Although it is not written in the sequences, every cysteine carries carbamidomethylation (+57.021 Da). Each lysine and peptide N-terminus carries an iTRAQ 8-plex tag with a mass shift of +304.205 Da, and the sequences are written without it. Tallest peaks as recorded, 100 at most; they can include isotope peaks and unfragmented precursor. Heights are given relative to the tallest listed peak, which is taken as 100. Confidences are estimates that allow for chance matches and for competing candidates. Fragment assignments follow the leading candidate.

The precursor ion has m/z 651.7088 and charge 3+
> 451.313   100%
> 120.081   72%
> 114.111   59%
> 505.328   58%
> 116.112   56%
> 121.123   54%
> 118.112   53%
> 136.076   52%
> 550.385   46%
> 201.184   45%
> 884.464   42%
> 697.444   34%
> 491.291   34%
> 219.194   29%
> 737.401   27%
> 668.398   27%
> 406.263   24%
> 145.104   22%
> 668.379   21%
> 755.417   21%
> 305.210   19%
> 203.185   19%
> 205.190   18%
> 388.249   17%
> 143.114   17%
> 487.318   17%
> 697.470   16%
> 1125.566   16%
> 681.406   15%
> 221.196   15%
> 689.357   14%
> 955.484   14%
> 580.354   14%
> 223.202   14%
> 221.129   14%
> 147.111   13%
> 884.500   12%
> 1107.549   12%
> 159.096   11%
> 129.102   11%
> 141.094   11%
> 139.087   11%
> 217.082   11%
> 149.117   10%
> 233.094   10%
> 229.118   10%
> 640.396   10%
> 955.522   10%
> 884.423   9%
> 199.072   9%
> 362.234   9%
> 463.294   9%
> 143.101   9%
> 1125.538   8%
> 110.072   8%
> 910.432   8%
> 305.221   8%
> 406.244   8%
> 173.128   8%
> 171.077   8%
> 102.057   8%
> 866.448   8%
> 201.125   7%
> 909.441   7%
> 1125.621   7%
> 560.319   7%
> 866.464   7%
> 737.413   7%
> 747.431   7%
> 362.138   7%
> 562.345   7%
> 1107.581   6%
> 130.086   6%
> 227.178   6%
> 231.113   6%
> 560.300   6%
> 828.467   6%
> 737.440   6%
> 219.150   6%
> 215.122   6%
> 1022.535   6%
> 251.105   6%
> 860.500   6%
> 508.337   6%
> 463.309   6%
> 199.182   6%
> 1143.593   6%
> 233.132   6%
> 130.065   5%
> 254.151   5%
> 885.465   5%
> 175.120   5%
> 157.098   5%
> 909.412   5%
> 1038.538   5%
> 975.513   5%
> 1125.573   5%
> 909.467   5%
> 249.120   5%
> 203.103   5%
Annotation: reporter ion = 114.111; reporter ion = 116.112; reporter ion = 118.112; reporter ion = 121.123; imm. Y = 136.076; cleaved tag = 305.210; b1 = 406.263; y1 = 451.313; b2-H2O = 487.318; y6-NH3 2+ = 491.291; b2 = 505.328; y2 = 550.385; a3 = 640.396; b3 = 668.398; y3 = 697.444; b4-H2O = 737.413; b4 = 755.417; b5-H2O = 866.464; b5 = 884.464; b5 isotope = 885.465; b6 = 955.522; b7-H2O = 1038.538; b8-H2O = 1125.573; b8 = 1143.593
Possible sequences:
* TVYSEATSLFVK: 0.99
Theoretical neutral mass: 1952.1080 Da
Error: -1.8 ppm
Intensity explained: 47%
Bond coverage: 10 of 11
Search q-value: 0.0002
Protein: Acyl-coenzyme A thioesterase THEM4 (THEM4, A0ABI7ZE61)
Protein positions: 280-291
Protein's organism: Felis catus

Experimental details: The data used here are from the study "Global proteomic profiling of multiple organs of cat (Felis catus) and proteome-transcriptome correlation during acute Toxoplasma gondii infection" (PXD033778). Source organism: Felis catus. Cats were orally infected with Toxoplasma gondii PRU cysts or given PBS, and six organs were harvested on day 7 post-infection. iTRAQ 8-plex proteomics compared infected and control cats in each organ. Recorded for this sample: time: 7 days post-infection. Peptides were produced with trypsin as the protease. The instrument was TripleTOF 5600.